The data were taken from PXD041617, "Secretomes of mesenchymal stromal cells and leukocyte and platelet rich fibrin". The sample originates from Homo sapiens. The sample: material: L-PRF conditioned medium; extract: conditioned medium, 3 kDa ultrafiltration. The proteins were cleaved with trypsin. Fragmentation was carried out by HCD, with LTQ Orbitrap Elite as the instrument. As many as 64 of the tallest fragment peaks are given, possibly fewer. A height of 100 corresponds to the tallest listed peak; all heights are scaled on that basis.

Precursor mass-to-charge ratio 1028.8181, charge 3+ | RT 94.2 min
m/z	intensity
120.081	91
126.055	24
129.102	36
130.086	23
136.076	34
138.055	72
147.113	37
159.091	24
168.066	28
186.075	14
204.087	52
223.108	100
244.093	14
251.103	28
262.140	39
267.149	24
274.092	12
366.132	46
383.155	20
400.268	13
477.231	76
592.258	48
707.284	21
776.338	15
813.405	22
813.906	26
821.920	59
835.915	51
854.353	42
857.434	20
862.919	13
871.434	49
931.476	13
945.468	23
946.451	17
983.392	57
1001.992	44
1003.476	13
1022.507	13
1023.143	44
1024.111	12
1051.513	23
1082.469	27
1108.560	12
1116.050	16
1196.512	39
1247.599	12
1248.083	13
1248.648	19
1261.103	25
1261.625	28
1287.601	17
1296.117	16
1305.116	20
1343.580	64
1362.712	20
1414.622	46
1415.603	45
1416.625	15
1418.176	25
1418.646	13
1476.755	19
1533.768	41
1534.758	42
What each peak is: 147.11 y1 +K, 262.14 y2 +D, 477.23 y4 +SQ, 592.26 y5 +D, 707.28 y6 +D, 854.35 y7 +F, 983.39 y8 +E, 1082.47 y9 +V, 1196.51 y10 +N, 1343.58 y11 +F, 1414.62 y12 +A, 776.34 y13++ +H, 1296.12 y23++, 251.10 b2 +SY, 366.13 b3 +D, 1022.51 b9, 1248.65 b11 +IL, 1362.71 b12 +N, 1476.76 b13 +N, 1533.77 b14 +G, 835.92 b15++ +H, 871.43 b16++ +A, 1001.99 b18++ +FN, 1051.51 b19++ +V, 1116.05 b20++ +E, 129.10 y1-H2O, 130.09 y1-NH3, 1287.60 y23-NH3++, 862.92 b16-NH3++, 223.11 a2, 1023.14 parent-NH3+++, 244.09 internal DQ, 120.08 imm(F), 136.08 imm(Y), 1534.76 b14 iso1
Proposed sequence: SYDQATSLRILNNGHAFNVEFDDSQDK (0.99)
Modified residues: none
Theoretical neutral mass: 3083.4221 Da
Error: +3.4 ppm
Share of listed intensity explained: 65%
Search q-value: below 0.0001
Organism: Homo sapiens
Measured neutral mass: 3083.432 Da
Residues whose order the peaks leave open: S1-Y2, A5-R9, S24-Q25